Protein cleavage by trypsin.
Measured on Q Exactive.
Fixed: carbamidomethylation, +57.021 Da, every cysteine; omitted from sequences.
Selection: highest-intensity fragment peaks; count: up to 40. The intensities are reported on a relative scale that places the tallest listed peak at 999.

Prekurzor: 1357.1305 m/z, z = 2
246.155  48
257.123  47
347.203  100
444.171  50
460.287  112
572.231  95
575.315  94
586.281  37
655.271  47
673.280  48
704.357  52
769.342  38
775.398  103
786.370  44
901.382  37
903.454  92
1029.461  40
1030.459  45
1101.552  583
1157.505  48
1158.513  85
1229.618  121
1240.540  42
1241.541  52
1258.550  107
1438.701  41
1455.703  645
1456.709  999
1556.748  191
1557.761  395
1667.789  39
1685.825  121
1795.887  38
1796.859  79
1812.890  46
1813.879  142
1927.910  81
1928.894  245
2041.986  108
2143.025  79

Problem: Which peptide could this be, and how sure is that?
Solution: ADEQQTLDQQTPEQPTGAAEDLTAR (secure)

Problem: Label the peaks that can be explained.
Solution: y2 at 246.16, y3 at 347.20, y4 at 460.29, y5 at 575.32, y6 at 704.36, y7 at 775.40, y9 at 903.45, y11 at 1101.55, y12 at 1229.62, y14 at 1455.70, y15 at 1556.75, y17 at 1812.89, y18 at 1927.91, b4 at 444.17, b5 at 572.23, b6 at 673.28, b7 at 786.37, b8 at 901.38, b9 at 1029.46, b10 at 1157.51, b11 at 1258.55, y14-NH3 at 1438.70, y16-NH3 at 1667.79, b6-H2O at 655.27, b7-NH3 at 769.34, b11-H2O at 1240.54, b11-NH3 at 1241.54, int(QQ) at 257.12, b9 isotope at 1030.46, y14 isotope at 1456.71

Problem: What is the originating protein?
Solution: Protein GrpE (grpE, Q9HV42), residues 2 to 26.

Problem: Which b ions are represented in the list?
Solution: b4, b5, b6, b7, b8, b9, b10 and b11.

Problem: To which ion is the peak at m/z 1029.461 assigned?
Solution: m/z: 1029.461 | Ion: b9 | Description: the first 9 residues (ADEQQTLDQ), charge 1+

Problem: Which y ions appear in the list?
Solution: y2, y3, y4, y5, y6, y7, y9, y11, y12, y14, y15, y17 and y18.